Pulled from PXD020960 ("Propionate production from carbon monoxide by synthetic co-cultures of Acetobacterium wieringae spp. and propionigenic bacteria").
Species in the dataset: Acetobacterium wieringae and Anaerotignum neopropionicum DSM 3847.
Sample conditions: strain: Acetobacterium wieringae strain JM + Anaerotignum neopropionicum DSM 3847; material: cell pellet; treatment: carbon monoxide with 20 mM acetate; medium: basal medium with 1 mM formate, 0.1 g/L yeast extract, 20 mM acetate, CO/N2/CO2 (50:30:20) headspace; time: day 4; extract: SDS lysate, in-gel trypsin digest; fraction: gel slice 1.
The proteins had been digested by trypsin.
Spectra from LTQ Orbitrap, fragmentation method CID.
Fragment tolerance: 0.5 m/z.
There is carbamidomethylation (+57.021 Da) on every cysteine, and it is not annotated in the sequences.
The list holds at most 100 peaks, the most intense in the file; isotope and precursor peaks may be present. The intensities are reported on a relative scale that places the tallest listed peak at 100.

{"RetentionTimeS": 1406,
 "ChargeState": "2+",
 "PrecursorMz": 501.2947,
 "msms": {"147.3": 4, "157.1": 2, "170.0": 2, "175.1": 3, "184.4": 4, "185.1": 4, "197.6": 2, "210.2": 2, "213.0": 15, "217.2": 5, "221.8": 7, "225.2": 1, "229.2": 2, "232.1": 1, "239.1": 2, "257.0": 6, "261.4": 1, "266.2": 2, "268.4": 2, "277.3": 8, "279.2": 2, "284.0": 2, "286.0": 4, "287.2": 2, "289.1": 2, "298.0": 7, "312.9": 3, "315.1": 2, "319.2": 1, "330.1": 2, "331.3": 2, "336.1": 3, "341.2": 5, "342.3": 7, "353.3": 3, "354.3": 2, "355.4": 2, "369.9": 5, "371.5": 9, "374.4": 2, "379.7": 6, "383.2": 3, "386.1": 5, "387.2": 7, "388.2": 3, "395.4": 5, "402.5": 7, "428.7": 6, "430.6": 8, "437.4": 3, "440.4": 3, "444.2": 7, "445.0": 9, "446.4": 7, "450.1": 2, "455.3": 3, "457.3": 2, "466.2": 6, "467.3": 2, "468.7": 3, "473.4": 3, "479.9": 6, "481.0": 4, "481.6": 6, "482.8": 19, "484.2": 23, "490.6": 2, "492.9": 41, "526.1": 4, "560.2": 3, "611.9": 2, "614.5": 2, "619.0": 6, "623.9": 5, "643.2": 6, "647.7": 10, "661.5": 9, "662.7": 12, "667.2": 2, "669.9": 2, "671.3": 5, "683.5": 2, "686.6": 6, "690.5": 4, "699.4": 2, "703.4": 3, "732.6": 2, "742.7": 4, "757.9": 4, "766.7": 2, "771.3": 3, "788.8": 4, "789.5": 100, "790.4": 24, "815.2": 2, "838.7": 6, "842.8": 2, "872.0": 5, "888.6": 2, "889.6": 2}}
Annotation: 147.3 (y1), 213.0 (b2), 341.2 (b4), 445.0 (y9++), 661.5 (y6), 671.3 (b7), 789.5 (y8), 790.4 (y8 13C), 888.6 (y9)
Best hit: LVGACIGLAK
Probability: 0.98
Other candidates: n/a
Elemental formula: C44H80N12O12S | Calculated monoisotopic mass: 1000.5739 Da | Mass error: +0.9 ppm | Bonds covered: 5 of 9 | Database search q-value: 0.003 | Stretches of unproven order: G3-A4, C5-G7, L8-A9